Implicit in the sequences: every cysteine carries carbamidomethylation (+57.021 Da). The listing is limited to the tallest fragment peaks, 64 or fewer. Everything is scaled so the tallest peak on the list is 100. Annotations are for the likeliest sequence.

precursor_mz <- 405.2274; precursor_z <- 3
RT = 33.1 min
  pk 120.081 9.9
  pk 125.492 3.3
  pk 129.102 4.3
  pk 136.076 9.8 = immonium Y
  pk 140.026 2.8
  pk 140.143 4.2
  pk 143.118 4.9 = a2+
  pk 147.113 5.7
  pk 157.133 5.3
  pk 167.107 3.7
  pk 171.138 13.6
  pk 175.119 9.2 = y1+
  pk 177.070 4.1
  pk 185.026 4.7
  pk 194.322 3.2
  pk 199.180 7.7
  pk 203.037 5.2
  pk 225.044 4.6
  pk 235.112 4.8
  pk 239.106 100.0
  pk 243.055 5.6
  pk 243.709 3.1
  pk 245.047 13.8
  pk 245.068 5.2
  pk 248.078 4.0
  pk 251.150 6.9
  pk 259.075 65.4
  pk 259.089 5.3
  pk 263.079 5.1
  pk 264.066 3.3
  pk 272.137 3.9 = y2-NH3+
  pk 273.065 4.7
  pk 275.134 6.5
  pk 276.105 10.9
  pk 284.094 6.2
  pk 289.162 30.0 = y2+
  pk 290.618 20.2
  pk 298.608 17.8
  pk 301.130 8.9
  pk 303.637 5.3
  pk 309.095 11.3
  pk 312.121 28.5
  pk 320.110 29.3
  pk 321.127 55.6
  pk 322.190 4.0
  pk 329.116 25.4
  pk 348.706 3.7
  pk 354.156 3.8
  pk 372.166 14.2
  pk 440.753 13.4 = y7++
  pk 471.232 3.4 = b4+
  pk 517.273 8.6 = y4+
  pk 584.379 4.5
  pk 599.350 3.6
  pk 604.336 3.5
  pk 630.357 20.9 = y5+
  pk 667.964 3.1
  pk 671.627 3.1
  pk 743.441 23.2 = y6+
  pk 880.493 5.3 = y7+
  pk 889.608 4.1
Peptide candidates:
  VAYHLIIDNR - 99%
Mods: none
Mass error: -0.9 ppm
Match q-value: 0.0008
Precursor neutral mass: 1212.660 Da
Cleavage: one end was not made by the enzyme
Stretches of unproven order: V1-Y3, I7-D8

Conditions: Taxonomy: Homo sapiens. Sample details: strain: SMS-CTR; material: rhabdomyosarcoma cell line; genotype: HRAS Q61K mutant; extract: multiplexed kinase inhibitor bead enrichment. Enzyme used for proteolysis: trypsin. Note that the data were acquired on Q Exactive HF with HCD fragmentation.